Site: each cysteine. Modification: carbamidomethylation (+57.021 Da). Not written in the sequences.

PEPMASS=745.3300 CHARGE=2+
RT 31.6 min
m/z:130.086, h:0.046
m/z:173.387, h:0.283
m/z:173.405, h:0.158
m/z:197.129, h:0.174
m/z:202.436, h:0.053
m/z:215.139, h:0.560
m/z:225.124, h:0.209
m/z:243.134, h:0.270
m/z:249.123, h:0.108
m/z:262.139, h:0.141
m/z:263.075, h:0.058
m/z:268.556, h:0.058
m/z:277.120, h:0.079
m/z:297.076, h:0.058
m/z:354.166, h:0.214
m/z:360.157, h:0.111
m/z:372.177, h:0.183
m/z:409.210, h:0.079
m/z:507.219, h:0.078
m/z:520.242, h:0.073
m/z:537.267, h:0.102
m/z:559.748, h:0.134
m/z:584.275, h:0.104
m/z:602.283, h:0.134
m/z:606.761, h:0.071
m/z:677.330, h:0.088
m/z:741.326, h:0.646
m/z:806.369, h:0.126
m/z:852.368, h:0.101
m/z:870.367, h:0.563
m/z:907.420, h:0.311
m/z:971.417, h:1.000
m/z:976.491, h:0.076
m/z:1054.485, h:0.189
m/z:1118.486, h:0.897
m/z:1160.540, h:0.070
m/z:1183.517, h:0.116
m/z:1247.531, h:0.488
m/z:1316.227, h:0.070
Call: ELEFTEGM[+15.9949]QFDK (prob. 99%)
PTMs: oxidation on M8
Formula: C65H96N14O24S
Precursor error: +0.8 ppm
Bond coverage: 9 of 11
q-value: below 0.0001
Protein: Chaperonin GroEL (groEL2, A0A0D8FX83)
Location: 184-195
Order taken from the database: E1-L2, D11-K12
Labelled peaks:
m/z 130.09: y1-17
m/z 215.14: a2
m/z 225.12: b2-18
m/z 243.13: b2
m/z 249.12: int. FT
m/z 262.14: y2
m/z 277.12: int. EF
m/z 354.17: b3-18
m/z 372.18: b3
m/z 409.21: y3
m/z 520.24: y4-17
m/z 537.27: y4
m/z 559.75: y9^2
m/z 602.28: b5-18
m/z 677.33: y6-64
m/z 741.33: y6
m/z 806.37: b7
m/z 852.37: y7-18
m/z 870.37: y7
m/z 907.42: y8-64
m/z 971.42: y8
m/z 1054.49: y9-64
m/z 1118.49: y9
m/z 1247.53: y10

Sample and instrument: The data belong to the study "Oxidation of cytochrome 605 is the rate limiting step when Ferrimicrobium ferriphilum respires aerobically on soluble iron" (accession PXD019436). The sample was obtained from Ferrimicrobium acidiphilum DSM 19497. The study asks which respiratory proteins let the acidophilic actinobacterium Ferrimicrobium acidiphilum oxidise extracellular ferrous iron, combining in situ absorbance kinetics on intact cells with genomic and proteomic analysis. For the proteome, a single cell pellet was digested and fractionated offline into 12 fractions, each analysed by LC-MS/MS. Recorded for this sample: run type: fraction series; strain: DSM 19497; material: cells; fraction: basic reverse phase fraction 04. Protein cleavage by trypsin. The spectra come from Orbitrap Fusion, and fragmentation was by HCD.